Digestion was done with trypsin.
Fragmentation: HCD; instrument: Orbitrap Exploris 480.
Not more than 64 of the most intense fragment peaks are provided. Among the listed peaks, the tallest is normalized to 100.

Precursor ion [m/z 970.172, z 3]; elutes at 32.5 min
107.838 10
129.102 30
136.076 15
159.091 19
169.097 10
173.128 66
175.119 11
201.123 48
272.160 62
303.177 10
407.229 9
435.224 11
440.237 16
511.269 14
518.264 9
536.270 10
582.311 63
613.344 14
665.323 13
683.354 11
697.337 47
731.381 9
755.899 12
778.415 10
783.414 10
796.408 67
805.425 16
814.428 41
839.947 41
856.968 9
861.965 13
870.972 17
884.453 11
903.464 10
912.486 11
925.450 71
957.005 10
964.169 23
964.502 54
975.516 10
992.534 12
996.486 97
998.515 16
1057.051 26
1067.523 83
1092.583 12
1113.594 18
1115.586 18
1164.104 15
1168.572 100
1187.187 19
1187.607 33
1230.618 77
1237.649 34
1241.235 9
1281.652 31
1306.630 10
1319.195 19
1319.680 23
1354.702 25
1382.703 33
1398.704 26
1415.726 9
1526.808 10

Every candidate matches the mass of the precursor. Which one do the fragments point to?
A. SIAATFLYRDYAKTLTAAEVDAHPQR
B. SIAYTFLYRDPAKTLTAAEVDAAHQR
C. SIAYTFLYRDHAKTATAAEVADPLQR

Pick B, SIAYTFLYRDPAKTLTAAEVDAAHQR.

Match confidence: confident
Fragment ions:
| m/z | ion |
|---|---|
| 136.08 | Imm-Y |
| 169.10 | int(PA) |
| 173.13 | a2+ |
| 175.12 | y1+ |
| 201.12 | b2+ |
| 272.16 | b3+ |
| 303.18 | y2+ |
| 407.23 | a4+ |
| 435.22 | b4+ |
| 440.24 | y3+ |
| 511.27 | y4+ |
| 518.26 | b5-H2O+ |
| 536.27 | b5+ |
| 582.31 | y5+ |
| 665.32 | b6-H2O+ |
| 697.34 | y6+ |
| 755.90 | y14++ |
| 778.42 | b7-H2O+ |
| 796.41 | y7+ |
| 805.43 | b14-H2O++ |
| 814.43 | b14++ |
| 839.95 | y16++ |
| 861.97 | b15-H2O++ |
| 870.97 | b15++ |
| 903.46 | y24+++ |
| 912.49 | b16-H2O++ |
| 925.45 | y8+ |
| 957.01 | b17++ |
| 964.17 | prec-H2O+++ |
| 964.50 | prec-NH3+++ |
| 975.52 | y18++ |
| 992.53 | b18++ |
| 996.49 | y9+ |
| 1057.05 | b19++ |
| 1067.52 | y10+ |
| 1113.59 | y20++ |
| 1115.59 | b9+ |
| 1164.10 | b21++ |
| 1168.57 | y11+ |
| 1230.62 | b10+ |
| 1237.65 | y22++ |
| 1281.65 | y12+ |
| 1354.70 | y24++ |
| 1382.70 | y13+ |
| 1398.70 | b12+ |
| 1526.81 | b13+ |